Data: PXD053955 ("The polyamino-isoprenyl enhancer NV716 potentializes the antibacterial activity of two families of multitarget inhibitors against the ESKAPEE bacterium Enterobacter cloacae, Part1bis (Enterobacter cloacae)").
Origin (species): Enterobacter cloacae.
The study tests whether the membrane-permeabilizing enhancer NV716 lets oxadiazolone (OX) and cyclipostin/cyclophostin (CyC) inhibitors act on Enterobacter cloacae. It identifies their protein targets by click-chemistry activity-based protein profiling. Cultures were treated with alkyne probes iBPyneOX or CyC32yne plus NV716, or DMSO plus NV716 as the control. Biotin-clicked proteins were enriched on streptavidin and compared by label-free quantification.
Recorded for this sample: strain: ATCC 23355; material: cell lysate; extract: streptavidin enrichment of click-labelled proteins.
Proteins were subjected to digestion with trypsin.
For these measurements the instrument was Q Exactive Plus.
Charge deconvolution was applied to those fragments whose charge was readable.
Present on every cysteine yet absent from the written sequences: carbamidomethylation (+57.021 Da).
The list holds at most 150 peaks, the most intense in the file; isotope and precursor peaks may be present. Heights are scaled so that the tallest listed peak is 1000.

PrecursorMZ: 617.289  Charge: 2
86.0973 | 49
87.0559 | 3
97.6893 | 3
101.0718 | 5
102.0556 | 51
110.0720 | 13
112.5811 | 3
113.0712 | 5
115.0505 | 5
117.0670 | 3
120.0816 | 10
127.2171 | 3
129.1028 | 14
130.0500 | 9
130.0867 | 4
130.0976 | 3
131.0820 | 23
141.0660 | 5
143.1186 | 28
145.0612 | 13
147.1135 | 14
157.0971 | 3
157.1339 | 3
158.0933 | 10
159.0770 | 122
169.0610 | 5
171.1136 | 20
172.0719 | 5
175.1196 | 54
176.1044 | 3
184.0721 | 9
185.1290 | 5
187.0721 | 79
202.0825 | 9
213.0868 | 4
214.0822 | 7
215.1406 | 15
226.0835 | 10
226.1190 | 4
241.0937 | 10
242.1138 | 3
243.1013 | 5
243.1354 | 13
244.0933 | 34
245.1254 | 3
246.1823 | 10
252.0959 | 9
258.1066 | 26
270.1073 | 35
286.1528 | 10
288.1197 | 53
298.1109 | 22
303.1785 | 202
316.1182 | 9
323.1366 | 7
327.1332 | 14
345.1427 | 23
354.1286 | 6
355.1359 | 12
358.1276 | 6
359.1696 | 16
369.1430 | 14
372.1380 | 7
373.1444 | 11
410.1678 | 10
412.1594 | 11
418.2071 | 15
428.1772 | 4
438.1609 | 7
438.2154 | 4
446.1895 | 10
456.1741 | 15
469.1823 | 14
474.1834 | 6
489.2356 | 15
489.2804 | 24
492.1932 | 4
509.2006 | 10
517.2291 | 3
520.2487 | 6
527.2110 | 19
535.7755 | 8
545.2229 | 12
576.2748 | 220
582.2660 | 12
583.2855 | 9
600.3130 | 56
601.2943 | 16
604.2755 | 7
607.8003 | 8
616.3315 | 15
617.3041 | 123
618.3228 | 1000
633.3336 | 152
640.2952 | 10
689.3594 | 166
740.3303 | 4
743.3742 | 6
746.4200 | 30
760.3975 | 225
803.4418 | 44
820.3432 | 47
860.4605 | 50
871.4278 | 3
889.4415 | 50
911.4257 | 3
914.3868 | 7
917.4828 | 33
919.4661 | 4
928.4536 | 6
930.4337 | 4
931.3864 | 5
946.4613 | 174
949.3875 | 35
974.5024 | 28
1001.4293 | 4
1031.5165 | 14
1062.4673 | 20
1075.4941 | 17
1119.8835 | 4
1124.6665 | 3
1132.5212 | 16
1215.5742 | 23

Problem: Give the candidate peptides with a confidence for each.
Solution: TGEGEALSADQR
Confidence: 99%
Competing matches: n/a

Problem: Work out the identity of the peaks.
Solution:
86.0973,immonium L/I
101.0718,immonium Q
102.0556,immonium E
131.0820,a2
141.0660,b2-H2O
157.1339,int AL-CO
158.0933,y1-NH3
159.0770,b2
169.0610,int GE-H2O
175.1196,y1
185.1290,int AL
187.0721,int GE
244.0933,int DQ
258.1066,int GEA
270.1073,b3-H2O
286.1528,y2-NH3
288.1197,b3
303.1785,y2
327.1332,b4-H2O
345.1427,b4
418.2071,y3
446.1895,a5
456.1741,b5-H2O
474.1834,b5
517.2291,a6
527.2110,b6-H2O
545.2229,b6
576.2748,y5
640.2952,b7-H2O
689.3594,y6
743.3742,y7-NH3
760.3975,y7
871.4278,y8-H2O
889.4415,y8
928.4536,y9-H2O
946.4613,y9
1075.4941,y10
1132.5212,y11

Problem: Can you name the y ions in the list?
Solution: y1, y2, y3, y5, y6, y7, y8, y9, y10 and y11.

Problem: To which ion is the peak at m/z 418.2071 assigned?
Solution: m/z 418.2071 is labelled y3, which refers to the last 3 residues (DQR), charge 1+.